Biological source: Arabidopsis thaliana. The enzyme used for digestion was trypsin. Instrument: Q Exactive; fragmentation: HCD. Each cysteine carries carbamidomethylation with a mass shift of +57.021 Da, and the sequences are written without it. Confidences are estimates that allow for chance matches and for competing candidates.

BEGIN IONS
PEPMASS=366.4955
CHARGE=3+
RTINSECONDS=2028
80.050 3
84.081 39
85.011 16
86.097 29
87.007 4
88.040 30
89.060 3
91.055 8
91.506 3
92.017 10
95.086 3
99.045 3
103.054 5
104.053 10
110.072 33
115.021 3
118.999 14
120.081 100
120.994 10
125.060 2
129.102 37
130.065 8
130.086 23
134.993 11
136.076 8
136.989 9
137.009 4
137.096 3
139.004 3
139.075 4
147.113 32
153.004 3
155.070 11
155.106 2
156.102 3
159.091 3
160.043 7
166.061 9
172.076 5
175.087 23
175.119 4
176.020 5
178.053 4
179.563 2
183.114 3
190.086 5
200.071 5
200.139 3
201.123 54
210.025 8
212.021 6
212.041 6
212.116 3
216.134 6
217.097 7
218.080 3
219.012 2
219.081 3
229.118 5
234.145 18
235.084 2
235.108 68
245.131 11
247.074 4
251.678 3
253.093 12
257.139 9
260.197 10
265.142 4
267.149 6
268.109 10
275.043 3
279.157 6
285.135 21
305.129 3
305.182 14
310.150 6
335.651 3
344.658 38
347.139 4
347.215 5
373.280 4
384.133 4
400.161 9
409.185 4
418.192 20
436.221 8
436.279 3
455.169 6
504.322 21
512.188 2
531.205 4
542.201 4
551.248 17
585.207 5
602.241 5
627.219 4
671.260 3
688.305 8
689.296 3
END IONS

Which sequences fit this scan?
DFFHDMASK (very strong)

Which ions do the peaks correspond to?
imm(K-NH3)	84.081
a1	88.040
imm(M)	104.053
imm(H)	110.072
imm(F)	120.081
y1-H2O	129.102
y1-NH3	130.086
y1	147.113
y2-H2O	216.134
DM-CO internal	219.081
y2	234.145
a2	235.108
DM internal	247.074
HD internal	253.093
FH-CO internal	257.139
FH internal	285.135
y3	305.182
y6-H2O++	335.651
y6++	344.658
HDM internal	384.133
FHD internal	400.161
y7-H2O++	409.185
y7++	418.192
y4	436.221
HDMA internal	455.169
FHDM internal	531.205
y5	551.248
y6	688.305

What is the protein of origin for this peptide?
Uncharacterized protein (At2g23390, A0A178W2B7), residues 332 to 340 (shared; other genes: 1).

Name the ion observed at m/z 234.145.
You are looking at y2 at m/z 234.145, which corresponds to the last 2 residues (SK), charge 1+.

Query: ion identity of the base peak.
It is imm(F) at m/z 120.081: the immonium ion of phenylalanine.

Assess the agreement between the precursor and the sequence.
Computed m/z 366.4955, giving -0.1 ppm error.